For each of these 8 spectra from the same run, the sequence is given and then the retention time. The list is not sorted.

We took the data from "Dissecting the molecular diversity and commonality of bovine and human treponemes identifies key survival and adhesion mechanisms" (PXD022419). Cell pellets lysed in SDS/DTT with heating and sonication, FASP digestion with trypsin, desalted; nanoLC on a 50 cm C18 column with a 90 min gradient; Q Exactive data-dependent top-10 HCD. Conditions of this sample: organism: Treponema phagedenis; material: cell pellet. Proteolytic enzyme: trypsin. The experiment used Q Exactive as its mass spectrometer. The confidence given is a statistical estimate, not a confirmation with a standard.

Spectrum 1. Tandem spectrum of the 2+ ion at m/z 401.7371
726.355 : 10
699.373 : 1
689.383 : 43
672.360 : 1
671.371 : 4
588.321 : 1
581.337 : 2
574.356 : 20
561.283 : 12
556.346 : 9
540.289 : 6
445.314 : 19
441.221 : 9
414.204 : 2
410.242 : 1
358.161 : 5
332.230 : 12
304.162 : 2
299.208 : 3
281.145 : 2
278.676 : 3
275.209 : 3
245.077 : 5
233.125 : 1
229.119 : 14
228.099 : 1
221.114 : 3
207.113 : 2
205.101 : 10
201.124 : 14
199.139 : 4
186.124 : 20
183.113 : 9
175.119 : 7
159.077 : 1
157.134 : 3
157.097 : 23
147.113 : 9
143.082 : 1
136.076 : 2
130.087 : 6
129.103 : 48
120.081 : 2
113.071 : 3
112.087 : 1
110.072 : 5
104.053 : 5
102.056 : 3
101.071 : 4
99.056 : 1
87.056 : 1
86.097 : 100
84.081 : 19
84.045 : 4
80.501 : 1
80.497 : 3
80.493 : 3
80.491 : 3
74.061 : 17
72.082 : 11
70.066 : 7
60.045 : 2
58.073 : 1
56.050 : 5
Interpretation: LDELGKK - very strong
Peaks accounted for: 86.097 [imm(L/I)] | 129.103 [y1-H2O] | 689.383 [y6] | 574.356 [y5] | 186.124 [int. GK] | 84.081 [imm(K-NH3)] | 445.314 [y4] | 229.119 [b2] | 201.124 [a2] | 332.230 [y3] | 147.113 [y1] | 556.346 [y5-H2O] | 130.087 [y1-NH3] | 245.077 [int. DE] | 358.161 [b3] | 671.371 [y6-H2O] | 84.045 [imm(E-H2O)] | 102.056 [imm(E)] | 275.209 [y2] | 299.208 [int. LGK] | 278.676 [y5-H2O²⁺] | 672.360 [y6-NH3]
RT (min): 17.0

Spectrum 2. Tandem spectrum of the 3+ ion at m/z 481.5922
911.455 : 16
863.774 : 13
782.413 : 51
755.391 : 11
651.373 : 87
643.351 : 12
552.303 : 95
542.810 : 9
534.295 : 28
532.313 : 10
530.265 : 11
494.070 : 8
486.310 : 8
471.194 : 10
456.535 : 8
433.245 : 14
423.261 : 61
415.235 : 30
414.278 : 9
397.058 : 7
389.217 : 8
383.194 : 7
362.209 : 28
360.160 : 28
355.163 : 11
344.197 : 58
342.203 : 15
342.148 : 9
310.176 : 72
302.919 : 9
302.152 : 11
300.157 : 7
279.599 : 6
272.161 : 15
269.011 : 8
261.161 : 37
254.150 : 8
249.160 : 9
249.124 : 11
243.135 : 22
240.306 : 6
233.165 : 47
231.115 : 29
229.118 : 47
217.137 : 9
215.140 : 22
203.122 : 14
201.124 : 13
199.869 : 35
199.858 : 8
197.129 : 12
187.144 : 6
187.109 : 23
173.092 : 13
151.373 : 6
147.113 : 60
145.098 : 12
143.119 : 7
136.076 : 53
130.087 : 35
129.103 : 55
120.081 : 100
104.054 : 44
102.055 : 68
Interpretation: LFTAVEMVELYK - very strong
Peaks accounted for: 120.081 [imm(F)] | 552.303 [y4] | 651.373 [y5] | 310.176 [y2] | 102.055 [imm(E)] | 423.261 [y3] | 147.113 [y1] | 344.197 [b3-H2O] | 129.103 [y1-H2O] | 136.076 [imm(Y)] | 782.413 [y6] | 233.165 [a2] | 229.118 [int. VE] | 104.054 [imm(M)] | 261.161 [b2] | 130.087 [y1-NH3] | 415.235 [b4-H2O] | 231.115 [int. MV] | 360.160 [int. VEM] | 534.295 [y4-H2O] | 362.209 [b3] | 215.140 [int. EL-CO] | 243.135 [int. EL] | 911.455 [y7] | 272.161 [int. TAV] | 342.203 [int. VEL] | 433.245 [b4] | 203.122 [int. MV-CO] | 201.124 [int. VE-CO] | 173.092 [int. TA] | 145.098 [int. TA-CO] | 643.351 [b6-H2O] | 249.124 [int. FT] | 532.313 [b5] | 342.148 [int. VEM-H2O] | 254.150 [int. TAV-H2O] | 383.194 [y6-NH3²⁺] | 300.157 [int. AVE]
RT (min): 69.1

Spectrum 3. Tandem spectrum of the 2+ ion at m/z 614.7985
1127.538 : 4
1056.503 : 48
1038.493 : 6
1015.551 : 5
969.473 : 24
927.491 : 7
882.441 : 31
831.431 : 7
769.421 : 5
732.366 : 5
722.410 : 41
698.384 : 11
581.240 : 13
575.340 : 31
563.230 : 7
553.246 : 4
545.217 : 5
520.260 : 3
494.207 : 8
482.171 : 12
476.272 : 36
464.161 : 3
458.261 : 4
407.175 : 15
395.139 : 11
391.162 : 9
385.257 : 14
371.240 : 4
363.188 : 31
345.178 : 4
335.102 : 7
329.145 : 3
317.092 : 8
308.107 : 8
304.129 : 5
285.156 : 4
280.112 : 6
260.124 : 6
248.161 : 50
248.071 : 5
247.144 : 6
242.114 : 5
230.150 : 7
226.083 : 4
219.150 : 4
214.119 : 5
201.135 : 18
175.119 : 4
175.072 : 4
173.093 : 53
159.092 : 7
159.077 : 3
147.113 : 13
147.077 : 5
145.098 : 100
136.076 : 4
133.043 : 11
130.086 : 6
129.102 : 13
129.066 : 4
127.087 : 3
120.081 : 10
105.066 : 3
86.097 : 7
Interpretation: TASSC(cam)FVIDTK - very strong
Peaks accounted for: 145.098 [a2] | 173.093 [b2] | 248.161 [y2] | 1056.503 [y9] | 722.410 [y6] | 476.272 [y4] | 882.441 [y7] | 363.188 [y3] | 575.340 [y5] | 969.473 [y8] | 407.175 [int. C(cam)FV] | 129.102 [y1-H2O] | 147.113 [y1] | 482.171 [int. SSC(cam)F] | 133.043 [imm(C(cam))] | 395.139 [int. SC(cam)F] | 120.081 [imm(F)] | 317.092 [int. SSC(cam)-H2O] | 308.107 [int. C(cam)F] | 494.207 [int. SC(cam)FV] | 335.102 [int. SSC(cam)] | 230.150 [y2-H2O] | 86.097 [imm(L/I)] | 130.086 [y1-NH3] | 280.112 [int. C(cam)F-CO] | 1038.493 [y9-H2O] | 260.124 [b3] | 247.144 [int. FV] | 242.114 [b3-H2O] | 147.077 [int. SS-CO] | 248.071 [int. SC(cam)] | 219.150 [int. FV-CO] | 1127.538 [y10] | 345.178 [y3-H2O] | 458.261 [y4-H2O] | 175.072 [int. SS] | 520.260 [int. C(cam)FVI] | 329.145 [b4-H2O] | 159.077 [int. AS]
RT (min): 38.8

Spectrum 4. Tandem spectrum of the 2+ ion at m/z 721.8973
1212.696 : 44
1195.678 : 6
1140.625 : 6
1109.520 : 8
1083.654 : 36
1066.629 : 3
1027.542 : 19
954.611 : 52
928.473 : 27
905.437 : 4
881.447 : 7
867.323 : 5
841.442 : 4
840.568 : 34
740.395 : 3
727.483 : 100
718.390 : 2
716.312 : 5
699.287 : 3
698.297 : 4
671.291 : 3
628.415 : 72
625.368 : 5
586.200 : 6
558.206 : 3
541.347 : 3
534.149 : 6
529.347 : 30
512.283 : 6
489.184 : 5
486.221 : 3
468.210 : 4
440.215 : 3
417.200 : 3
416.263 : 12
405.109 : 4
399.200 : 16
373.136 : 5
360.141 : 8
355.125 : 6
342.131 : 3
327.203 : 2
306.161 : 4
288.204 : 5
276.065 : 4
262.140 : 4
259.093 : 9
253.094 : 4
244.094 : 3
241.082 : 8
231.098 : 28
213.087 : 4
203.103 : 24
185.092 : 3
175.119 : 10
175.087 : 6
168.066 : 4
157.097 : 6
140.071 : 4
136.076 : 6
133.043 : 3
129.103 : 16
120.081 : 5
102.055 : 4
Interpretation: TEEENLVVLQLR - very strong
Peaks accounted for: 727.483 [y6] | 628.415 [y5] | 954.611 [y8] | 1212.696 [y10] | 1083.654 [y9] | 840.568 [y7] | 529.347 [y4] | 231.098 [b2] | 203.103 [a2] | 1027.542 [b9] | 416.263 [y3] | 175.119 [y1] | 259.093 [int. EE] | 360.141 [b3] | 241.082 [int. EE-H2O] | 355.125 [int. EEN-H2O] | 1195.678 [y10-NH3] | 586.200 [b5-NH3] | 373.136 [int. EEN] | 716.312 [b6] | 288.204 [y2] | 489.184 [b4] | 213.087 [b2-H2O] | 102.055 [imm(E)] | 698.297 [b6-H2O] | 342.131 [b3-H2O] | 699.287 [b6-NH3] | 1066.629 [y9-NH3] | 244.094 [int. EN] | 486.221 [int. EENL]
Looks chimeric with: GVLGYC(cam)DEEIVSTDIIHDK (3+), giving 157.097 [b2] | 262.140 [y2] | 327.203 [b4] | 399.200 [y3] | 512.283 [y4] | 625.368 [y5] | 740.395 [y6] | 841.442 [y7] | 928.473 [y8] | 1140.625 [y10]
RT (min): 57.3

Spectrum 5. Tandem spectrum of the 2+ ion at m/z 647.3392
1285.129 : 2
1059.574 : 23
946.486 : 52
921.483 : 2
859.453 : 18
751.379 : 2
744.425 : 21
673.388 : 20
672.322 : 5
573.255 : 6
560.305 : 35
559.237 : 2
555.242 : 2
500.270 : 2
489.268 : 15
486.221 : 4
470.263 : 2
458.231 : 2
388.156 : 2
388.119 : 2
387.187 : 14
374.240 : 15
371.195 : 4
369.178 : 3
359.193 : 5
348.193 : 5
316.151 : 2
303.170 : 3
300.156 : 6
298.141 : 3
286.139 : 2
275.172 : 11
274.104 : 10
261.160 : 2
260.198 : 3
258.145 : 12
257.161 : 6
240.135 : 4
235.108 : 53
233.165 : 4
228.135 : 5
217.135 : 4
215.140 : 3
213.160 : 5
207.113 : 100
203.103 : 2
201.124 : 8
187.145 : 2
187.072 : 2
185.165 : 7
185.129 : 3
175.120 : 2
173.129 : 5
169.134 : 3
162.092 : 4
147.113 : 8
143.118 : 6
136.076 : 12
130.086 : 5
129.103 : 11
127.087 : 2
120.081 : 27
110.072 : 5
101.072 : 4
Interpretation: SFLSDAIADVQK - very strong
Peaks accounted for: 207.113 [a2] | 235.108 [b2] | 946.486 [y9] | 560.305 [y5] | 120.081 [imm(F)] | 1059.574 [y10] | 744.425 [y7] | 673.388 [y6] | 859.453 [y8] | 374.240 [y3] | 489.268 [y4] | 387.187 [int. LSDA] | 258.145 [y2-NH3] | 129.103 [y1-H2O] | 275.172 [y2] | 274.104 [int. SDA] | 147.113 [y1] | 201.124 [int. LS] | 257.161 [y2-H2O] | 300.156 [int. DAI] | 130.086 [y1-NH3] | 228.135 [int. VQ] | 173.129 [int. LS-CO] | 348.193 [b3] | 371.195 [int. DAIA] | 101.072 [imm(Q)] | 233.165 [int. FL-CO] | 298.141 [int. LSD-H2O] | 185.129 [int. AI] | 316.151 [int. LSD] | 187.072 [int. DA] | 286.139 [int. ADV] | 261.160 [int. FL]
RT (min): 65.7

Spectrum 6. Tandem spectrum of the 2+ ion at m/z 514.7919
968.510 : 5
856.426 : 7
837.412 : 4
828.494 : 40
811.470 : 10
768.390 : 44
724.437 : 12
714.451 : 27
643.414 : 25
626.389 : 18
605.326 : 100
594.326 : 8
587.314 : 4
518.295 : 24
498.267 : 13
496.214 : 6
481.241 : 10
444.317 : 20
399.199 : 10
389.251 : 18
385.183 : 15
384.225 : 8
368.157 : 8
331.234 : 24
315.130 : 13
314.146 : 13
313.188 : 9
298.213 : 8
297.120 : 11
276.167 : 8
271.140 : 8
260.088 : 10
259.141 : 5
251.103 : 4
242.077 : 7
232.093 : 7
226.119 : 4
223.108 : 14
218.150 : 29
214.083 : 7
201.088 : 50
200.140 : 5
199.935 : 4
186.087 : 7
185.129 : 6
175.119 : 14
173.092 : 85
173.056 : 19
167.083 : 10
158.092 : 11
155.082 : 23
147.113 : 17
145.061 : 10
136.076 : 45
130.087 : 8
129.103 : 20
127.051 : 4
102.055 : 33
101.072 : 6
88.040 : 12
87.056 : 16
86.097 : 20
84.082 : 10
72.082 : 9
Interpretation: AENAQALLAK - very strong
Peaks accounted for: 173.092 [a2] | 201.088 [b2] | 828.494 [y8] | 102.055 [imm(E)] | 218.150 [y2] | 714.451 [y7] | 643.414 [y6] | 331.234 [y3] | 86.097 [imm(L/I)] | 444.317 [y4] | 129.103 [y1-H2O] | 626.389 [y6-NH3] | 147.113 [y1] | 87.056 [imm(N)] | 385.183 [int. NAQA] | 315.130 [b3] | 314.146 [int. NAQ] | 297.120 [b3-H2O] | 84.082 [imm(K-NH3)] | 811.470 [y8-NH3] | 313.188 [int. QAL] | 368.157 [b4-H2O] | 130.087 [y1-NH3] | 271.140 [int. AQA] | 384.225 [int. AQAL] | 298.213 [int. ALL] | 496.214 [b5-H2O] | 101.072 [imm(Q)] | 200.140 [y2-H2O]
Looks chimeric with: DGSYSELTR (2+), giving 173.056 [b2] | 175.119 [y1] | 260.088 [b3] | 276.167 [y2] | 389.251 [y3] | 518.295 [y4] | 605.326 [y5] | 768.390 [y6]
RT (min): 32.5

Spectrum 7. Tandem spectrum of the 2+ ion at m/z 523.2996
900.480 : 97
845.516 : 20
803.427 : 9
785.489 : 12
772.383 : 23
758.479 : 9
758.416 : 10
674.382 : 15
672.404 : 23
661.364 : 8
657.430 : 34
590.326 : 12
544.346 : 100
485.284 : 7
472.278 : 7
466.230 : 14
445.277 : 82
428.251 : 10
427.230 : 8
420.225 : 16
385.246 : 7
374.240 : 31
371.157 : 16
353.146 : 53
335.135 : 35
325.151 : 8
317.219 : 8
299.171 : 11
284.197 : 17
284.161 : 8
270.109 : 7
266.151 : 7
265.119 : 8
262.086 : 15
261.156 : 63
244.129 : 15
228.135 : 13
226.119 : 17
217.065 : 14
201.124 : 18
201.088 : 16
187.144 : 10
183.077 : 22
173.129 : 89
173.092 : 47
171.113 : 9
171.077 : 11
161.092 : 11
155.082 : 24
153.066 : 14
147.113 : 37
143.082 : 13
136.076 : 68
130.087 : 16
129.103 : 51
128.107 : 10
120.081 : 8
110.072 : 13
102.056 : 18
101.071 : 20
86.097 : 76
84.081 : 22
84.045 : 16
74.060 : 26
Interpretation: EASTIVAINK - very strong
Peaks accounted for: 544.346 [y5] | 445.277 [y4] | 86.097 [imm(L/I)] | 261.156 [y2] | 129.103 [y1-H2O] | 173.092 [a2] | 147.113 [y1] | 657.430 [y6] | 374.240 [y3] | 74.060 [imm(T)] | 183.077 [b2-H2O] | 84.081 [imm(K-NH3)] | 845.516 [y8] | 102.056 [a1] | 284.197 [int. IVA] | 130.087 [y1-NH3] | 371.157 [b4-H2O] | 84.045 [imm(E-H2O)] | 201.088 [b2] | 244.129 [y2-NH3] | 228.135 [int. IN] | 299.171 [int. AIN] | 428.251 [y4-NH3] | 758.479 [y7] | 171.113 [int. VA] | 270.109 [b3-H2O] | 385.246 [int. TIVA]
RT (min): 33.5

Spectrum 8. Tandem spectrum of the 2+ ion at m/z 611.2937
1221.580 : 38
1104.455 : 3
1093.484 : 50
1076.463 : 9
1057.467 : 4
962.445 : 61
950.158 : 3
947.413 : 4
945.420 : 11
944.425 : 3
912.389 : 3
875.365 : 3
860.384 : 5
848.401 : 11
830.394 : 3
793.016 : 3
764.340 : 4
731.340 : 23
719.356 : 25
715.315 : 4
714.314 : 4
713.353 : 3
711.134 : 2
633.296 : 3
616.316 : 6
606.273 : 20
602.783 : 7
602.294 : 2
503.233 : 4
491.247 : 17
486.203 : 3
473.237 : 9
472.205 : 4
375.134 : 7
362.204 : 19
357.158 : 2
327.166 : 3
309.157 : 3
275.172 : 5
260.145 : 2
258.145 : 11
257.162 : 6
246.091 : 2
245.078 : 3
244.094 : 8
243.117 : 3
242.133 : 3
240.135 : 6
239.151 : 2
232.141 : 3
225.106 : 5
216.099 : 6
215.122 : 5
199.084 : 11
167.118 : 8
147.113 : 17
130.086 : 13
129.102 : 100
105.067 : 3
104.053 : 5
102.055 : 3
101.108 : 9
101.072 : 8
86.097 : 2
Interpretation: KMNELDESQK - very strong
Peaks accounted for: 129.102 [y1-H2O] | 962.445 [y8] | 1093.484 [y9] | 1221.580 [p] | 719.356 [y6] | 731.340 [b6] | 606.273 [y5] | 362.204 [y3] | 147.113 [y1] | 491.247 [y4] | 130.086 [y1-NH3] | 258.145 [y2-NH3] | 848.401 [y7] | 945.420 [y8-NH3] | 1076.463 [y9-NH3] | 101.108 [a1] | 473.237 [y4-H2O] | 101.072 [imm(Q)] | 244.094 [int. NE] | 602.783 [p-NH3²⁺] | 375.134 [int. MNE] | 216.099 [int. SQ] | 257.162 [y2-H2O] | 616.316 [b5] | 104.053 [imm(M)] | 860.384 [b7] | 275.172 [y2] | 714.314 [b6-NH3] | 503.233 [b4] | 472.205 [int. NELD] | 1057.467 [b9-H2O] | 947.413 [b8] | 245.078 [int. DE] | 830.394 [y7-H2O] | 102.055 [imm(E)] | 243.117 [b2-NH3] | 486.203 [b4-NH3] | 242.133 [b2-H2O] | 944.425 [y8-H2O] | 357.158 [b3-NH3] | 602.294 [p-H2O²⁺] | 260.145 [b2] | 86.097 [imm(L/I)] | 246.091 [int. MN]
RT (min): 18.6